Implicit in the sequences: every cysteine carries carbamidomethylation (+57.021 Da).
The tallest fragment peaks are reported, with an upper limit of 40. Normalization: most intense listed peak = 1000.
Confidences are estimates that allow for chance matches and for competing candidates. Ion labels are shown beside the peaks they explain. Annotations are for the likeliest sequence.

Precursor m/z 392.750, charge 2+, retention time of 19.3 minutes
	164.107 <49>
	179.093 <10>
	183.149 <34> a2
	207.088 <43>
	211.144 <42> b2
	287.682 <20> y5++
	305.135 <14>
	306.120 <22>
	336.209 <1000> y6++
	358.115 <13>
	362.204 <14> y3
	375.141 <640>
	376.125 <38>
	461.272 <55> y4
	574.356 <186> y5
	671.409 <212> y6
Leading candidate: IPIVNTK
Chance of being right: 98%
Mods: none; Molecular formula: C36H65N9O10; Monoisotopic mass: 783.4854 Da; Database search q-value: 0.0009; Precursor neutral mass: 783.485 Da

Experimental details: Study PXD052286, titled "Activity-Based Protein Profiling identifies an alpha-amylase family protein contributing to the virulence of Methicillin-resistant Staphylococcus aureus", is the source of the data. Organism of origin: Staphylococcus aureus. Experimental condition: strain: USA300 JE2; material: cells; medium: tryptic soy agar with 100 mM MgCl2; time: 24 h growth; extract: streptavidin enrichment of probe-labelled proteins. Digestion was done with trypsin. The measurements used LTQ Orbitrap as the mass spectrometer and CID for fragmentation.